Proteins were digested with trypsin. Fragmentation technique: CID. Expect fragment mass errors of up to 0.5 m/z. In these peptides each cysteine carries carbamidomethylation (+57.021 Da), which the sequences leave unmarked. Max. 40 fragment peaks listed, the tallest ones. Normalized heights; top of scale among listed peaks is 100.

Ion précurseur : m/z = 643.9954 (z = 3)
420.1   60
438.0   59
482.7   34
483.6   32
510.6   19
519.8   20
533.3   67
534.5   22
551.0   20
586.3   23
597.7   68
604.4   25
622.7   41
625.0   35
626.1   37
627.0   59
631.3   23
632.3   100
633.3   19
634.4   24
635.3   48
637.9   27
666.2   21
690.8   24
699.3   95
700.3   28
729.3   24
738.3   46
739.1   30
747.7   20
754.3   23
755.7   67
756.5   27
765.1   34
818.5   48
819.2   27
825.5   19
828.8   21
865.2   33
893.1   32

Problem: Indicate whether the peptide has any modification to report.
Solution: No, nothing to report.

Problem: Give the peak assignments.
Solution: 699.3 = b12 2+; 533.3 = b9 2+ or y5; 755.7 = b13 2+; 420.1 = y4; 765.1 = b6; 482.7 = b8 2+; 865.2 = y8; 893.1 = b7; 637.9 = precursor-H2O 3+; 666.2 = b5

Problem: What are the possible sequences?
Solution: YLQNFVQATFNALSADK [high, 99%]